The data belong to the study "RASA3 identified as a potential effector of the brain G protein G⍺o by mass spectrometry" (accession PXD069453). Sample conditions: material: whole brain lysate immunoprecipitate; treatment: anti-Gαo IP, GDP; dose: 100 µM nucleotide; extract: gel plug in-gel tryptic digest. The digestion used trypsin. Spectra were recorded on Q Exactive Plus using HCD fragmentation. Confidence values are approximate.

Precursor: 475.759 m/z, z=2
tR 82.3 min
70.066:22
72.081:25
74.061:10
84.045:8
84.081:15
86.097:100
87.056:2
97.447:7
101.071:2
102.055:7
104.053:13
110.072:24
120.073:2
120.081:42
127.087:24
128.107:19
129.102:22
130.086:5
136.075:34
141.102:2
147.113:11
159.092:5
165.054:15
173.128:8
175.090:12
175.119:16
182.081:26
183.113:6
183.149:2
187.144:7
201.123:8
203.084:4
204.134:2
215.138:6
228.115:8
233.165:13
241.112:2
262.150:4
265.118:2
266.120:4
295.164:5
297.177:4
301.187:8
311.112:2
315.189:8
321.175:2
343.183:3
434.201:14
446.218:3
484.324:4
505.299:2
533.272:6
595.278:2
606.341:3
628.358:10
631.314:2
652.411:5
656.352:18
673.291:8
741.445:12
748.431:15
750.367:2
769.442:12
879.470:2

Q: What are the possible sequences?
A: AMSRPILY, 95%

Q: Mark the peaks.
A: 70.066 (Imm-P); 86.097 (Imm-L/I); 104.053 (Imm-M); 136.075 (Imm-Y); 175.090 (a2); 182.081 (y1); 203.084 (b2); 295.164 (y2); 446.218 (b4); 505.299 (y4); 628.358 (a6); 656.352 (b6); 741.445 (a7); 748.431 (y6); 769.442 (b7); 879.470 (y7)

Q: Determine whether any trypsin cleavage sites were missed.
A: Missed cleavages: none.

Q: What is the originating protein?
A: Cytoplasmic dynein 1 heavy chain 1 (Dync1h1, Q9JHU4), residues 2864 to 2871.

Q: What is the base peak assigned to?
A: The ion at m/z 86.097 is Imm-L/I, corresponding to the immonium ion of leucine or isoleucine.

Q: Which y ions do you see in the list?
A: y1, y2, y4, y6 and y7.